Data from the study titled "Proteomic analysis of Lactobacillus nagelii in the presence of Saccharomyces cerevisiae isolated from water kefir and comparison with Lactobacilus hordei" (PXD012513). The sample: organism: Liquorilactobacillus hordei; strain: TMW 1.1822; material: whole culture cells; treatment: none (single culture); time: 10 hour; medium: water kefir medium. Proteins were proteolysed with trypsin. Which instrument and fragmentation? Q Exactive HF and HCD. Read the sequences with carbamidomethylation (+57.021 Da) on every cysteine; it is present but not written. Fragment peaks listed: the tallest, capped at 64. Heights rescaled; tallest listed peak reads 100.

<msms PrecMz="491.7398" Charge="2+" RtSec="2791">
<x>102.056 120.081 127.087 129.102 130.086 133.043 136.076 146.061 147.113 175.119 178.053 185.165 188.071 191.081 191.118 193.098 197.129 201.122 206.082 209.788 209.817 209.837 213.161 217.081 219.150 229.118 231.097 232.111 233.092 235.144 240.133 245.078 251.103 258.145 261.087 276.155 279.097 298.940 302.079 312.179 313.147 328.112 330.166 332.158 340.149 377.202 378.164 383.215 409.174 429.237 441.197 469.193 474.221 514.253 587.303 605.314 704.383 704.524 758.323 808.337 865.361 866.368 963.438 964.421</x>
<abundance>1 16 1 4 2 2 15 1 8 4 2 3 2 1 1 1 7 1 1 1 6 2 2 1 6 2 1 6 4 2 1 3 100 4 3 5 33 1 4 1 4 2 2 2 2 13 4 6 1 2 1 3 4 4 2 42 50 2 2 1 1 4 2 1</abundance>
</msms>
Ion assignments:
y1	147.11
y2	276.16
y3	377.20
y5	605.31
y6	704.38
b2	279.10
b3	378.16
y1-18	129.10
y1-17	130.09
y2-18	258.15
y4-18	474.22
y5-18	587.30
b2-18	261.09
a2	251.10
int(VI-28)	185.17
int(ID-28)	201.12
int(VI)	213.16
int(DT)	217.08
int(ID)	229.12
int(TE)	231.10
int(IDT)	330.17
int(VIDT)	429.24
Imm-E	102.06
Imm-Y	136.08
Matches:
  DYVIDTEK: 99%
Mods: none | Chemical formula: C43H67N9O17 | Calculated monoisotopic mass: 981.4655 Da | Mass error: -0.5 ppm | Intensity explained: 73% | Bonds covered: 5 of 7 | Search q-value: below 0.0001 | Protein match: Probable phosphoketolase (BSQ49_05445, A0A3Q8CC37) | Protein's organism: Liquorilactobacillus hordei